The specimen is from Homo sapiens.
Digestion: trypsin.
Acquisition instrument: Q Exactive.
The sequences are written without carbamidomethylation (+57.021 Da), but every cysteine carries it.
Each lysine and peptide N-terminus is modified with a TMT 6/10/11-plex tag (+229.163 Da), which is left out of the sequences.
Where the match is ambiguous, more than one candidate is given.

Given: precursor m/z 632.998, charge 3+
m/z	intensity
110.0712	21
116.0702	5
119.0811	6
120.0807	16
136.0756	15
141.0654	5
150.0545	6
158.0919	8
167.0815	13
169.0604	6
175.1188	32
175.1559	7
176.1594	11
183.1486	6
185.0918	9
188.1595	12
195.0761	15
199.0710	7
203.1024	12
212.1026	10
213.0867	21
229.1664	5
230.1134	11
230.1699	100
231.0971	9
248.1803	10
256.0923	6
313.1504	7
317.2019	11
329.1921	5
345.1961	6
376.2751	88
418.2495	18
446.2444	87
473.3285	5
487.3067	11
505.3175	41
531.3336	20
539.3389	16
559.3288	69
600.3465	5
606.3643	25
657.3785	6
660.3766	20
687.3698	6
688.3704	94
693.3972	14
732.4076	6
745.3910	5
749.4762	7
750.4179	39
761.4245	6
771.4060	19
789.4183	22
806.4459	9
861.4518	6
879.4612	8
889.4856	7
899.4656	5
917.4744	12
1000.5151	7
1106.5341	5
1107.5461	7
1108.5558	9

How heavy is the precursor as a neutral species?
With 1.00728 as the proton mass, (m/z − 1.00728) × 3 = 1895.972 Da.

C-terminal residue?
Lysine, written K.

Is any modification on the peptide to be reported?
None.

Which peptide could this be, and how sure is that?
SEIETQTEGSTEK
Chance of being right: 0.99
Other possibilities: nothing close

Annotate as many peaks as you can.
{"ET-CO internal": 203.1024, "TQ-H2O internal": 212.1026, "ET-H2O internal": 213.0867, "TQ internal": 230.1134, "cleaved tag": 230.1699, "ET internal": 231.0971, "b1": 317.2019, "y1": 376.2751, "a2": 418.2495, "b2": 446.2444, "y2-H2O": 487.3067, "y2": 505.3175, "a3": 531.3336, "b3": 559.3288, "y3": 606.3643, "a4": 660.3766, "b4": 688.3704, "y4": 693.3972, "y5-H2O": 732.4076, "y5": 750.4179, "a5": 761.4245, "b5-H2O": 771.4060, "b5": 789.4183, "y6-H2O": 861.4518, "y6": 879.4612, "a6": 889.4856, "b6-H2O": 899.4656, "b6": 917.4744, "b7-H2O": 1000.5151}